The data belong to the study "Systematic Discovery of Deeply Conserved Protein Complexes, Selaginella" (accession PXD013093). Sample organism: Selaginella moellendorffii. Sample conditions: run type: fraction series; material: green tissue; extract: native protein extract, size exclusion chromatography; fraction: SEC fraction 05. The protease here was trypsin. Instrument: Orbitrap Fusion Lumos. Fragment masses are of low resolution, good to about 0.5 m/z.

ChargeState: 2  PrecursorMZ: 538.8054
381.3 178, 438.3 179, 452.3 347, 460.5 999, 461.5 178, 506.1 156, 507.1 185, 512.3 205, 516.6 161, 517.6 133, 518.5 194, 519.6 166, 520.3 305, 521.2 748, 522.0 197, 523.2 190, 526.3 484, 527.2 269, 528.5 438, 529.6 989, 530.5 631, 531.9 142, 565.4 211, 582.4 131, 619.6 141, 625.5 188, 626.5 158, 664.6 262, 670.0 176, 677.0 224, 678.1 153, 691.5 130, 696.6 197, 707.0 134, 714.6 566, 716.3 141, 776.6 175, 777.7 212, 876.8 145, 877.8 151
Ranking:
#1 AEVLVLASM(ox)K: 99%
Elemental formula: C47H85N11O15S | Mass error: +1.4 ppm | Matched intensity: 27% | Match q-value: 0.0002 | Precursor neutral mass: 1075.596 Da
Interpreted peaks: 381.3 (y3) | 452.3 (y4) | 512.3 (b5) | 529.6 (parent-18(2+)) | 565.4 (y5) | 625.5 (b6) | 664.6 (y6) | 696.6 (b7) | 777.7 (y7) | 876.8 (y8)